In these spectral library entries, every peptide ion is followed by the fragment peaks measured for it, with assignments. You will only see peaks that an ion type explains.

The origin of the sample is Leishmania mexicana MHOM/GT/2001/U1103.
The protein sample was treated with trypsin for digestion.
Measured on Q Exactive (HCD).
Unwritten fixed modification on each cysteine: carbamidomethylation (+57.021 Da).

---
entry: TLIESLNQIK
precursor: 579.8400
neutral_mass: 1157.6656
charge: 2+
mz_array: [187.144, 197.129, 199.180, 201.123, 215.139, 217.083, 227.175, 228.134, 242.149, 243.109, 243.134, 260.197, 312.155, 315.165, 330.165, 356.193, 370.245, 371.230, 388.253, 443.223, 444.212, 485.274, 502.298, 615.382, 702.414, 813.448, 831.457, 927.516, 944.540]
intensity_array: [100, 1, 9, 3, 43, 2, 4, 1, 2, 11, 9, 3, 5, 2, 4, 8, 3, 7, 4, 7, 4, 5, 10, 5, 25, 7, 27, 1, 19]
ion: ["a2", "b2-H2O", "internal-LI-CO", "internal-SL", "b2", "internal-ES", "internal-LI", "internal-LN", "internal-QI", "internal-NQ", "internal-IE", "y2", "internal-IES-H2O", "internal-SLN", "internal-IES", "internal-LNQ", "y3-H2O", "y3-NH3", "y3", "internal-SLNQ", "internal-ESLN", "y4-NH3", "y4", "y5", "y6", "y7-H2O", "y7", "y8-NH3", "y8"]
Est. probability: 0.99

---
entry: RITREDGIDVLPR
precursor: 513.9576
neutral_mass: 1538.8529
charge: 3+
mz_array: [186.124, 253.166, 255.145, 270.193, 272.172, 286.140, 368.230, 371.240, 377.695, 385.209, 385.256, 386.209, 484.324, 508.280, 510.315, 520.261, 528.775, 578.311, 599.352, 639.357, 754.386, 811.400, 1039.508]
intensity_array: [10, 19, 82, 7, 43, 10, 7, 9, 17, 6, 21, 30, 100, 6, 9, 9, 86, 10, 59, 8, 20, 43, 8]
ion: ["b3++", "b2-NH3", "y2-NH3", "b2", "y2", "internal-DGI", "y3-NH3", "b3", "b6-NH3++", "internal-GIDV", "y3", "b6++", "y4", "p-NH3+++", "b4-NH3", "b9-NH3++", "b9++", "b10++", "y5", "b5-NH3", "b6-NH3", "b7-NH3", "b9-NH3"]
Est. probability: 0.99

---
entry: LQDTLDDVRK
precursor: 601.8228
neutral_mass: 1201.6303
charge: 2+
mz_array: [225.123, 242.151, 402.282, 517.309, 536.769, 632.335, 745.419, 846.469, 900.433, 961.491, 1072.521]
intensity_array: [15, 28, 100, 26, 12, 25, 14, 45, 10, 91, 12]
ion: ["b2-NH3", "b2", "y3", "y4", "y9-NH3++", "y5", "y6", "y7", "b8", "y8", "y9-NH3"]
Est. probability: 0.99

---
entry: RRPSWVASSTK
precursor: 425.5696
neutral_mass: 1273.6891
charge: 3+
mz_array: [230.150, 240.134, 248.161, 249.151, 254.162, 258.145, 296.183, 313.214, 333.676, 335.190, 342.190, 383.212, 391.725, 422.223, 427.243, 461.753, 470.759, 479.279, 480.267, 493.261, 505.269, 514.276, 550.801, 555.794, 592.328, 666.347, 683.371, 754.444, 765.415, 782.440, 836.454, 853.480, 922.498]
intensity_array: [13, 9, 31, 10, 13, 10, 19, 12, 13, 12, 36, 12, 88, 10, 80, 54, 82, 8, 43, 28, 73, 35, 56, 19, 9, 100, 19, 8, 41, 14, 25, 17, 11]
ion: ["y2-H2O", "internal-VAS-H2O", "y2", "b4++", "internal-RP", "internal-VAS", "b2-NH3", "b2", "b5-NH3++", "y3", "b5++", "b6-NH3++", "b6++", "y4", "b7++", "b8-H2O++", "b8++", "b4-H2O", "b4-NH3", "y5", "b9-H2O++", "b9++", "y10-H2O++", "b10-H2O++", "y6", "b5-NH3", "b5", "a6", "b6-NH3", "b6", "b7-NH3", "b7", "b8-H2O"]
Est. probability: 0.99

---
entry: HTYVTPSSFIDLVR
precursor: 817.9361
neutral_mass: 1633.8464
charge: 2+
mz_array: [211.119, 221.103, 239.114, 257.160, 274.188, 364.187, 370.247, 384.165, 387.271, 402.178, 419.192, 473.248, 483.237, 501.246, 502.301, 584.281, 602.292, 647.301, 809.417, 849.487, 936.517, 1015.545, 1016.544, 1033.569, 1134.612, 1135.610, 1233.682, 1234.687, 1378.726, 1396.751, 1397.751, 1497.790, 1498.798]
intensity_array: [18, 10, 100, 4, 4, 7, 3, 10, 58, 14, 8, 10, 7, 12, 3, 9, 3, 12, 4, 6, 8, 4, 7, 70, 26, 30, 26, 29, 4, 42, 53, 17, 25]
ion: ["a2", "b2-H2O", "b2", "y2-NH3", "y2", "internal-TYV", "y3-NH3", "b3-H2O", "y3", "b3", "internal-PSSF", "a4", "b4-H2O", "b4", "y4", "b5-H2O", "b5", "internal-PSSFID", "p-NH3++", "y7", "y8", "y9-H2O", "y9-NH3", "y9", "y10", "y10 13C", "y11", "y11 13C", "y12-H2O", "y12", "y12 13C", "y13", "y13 13C"]
Est. probability: 0.90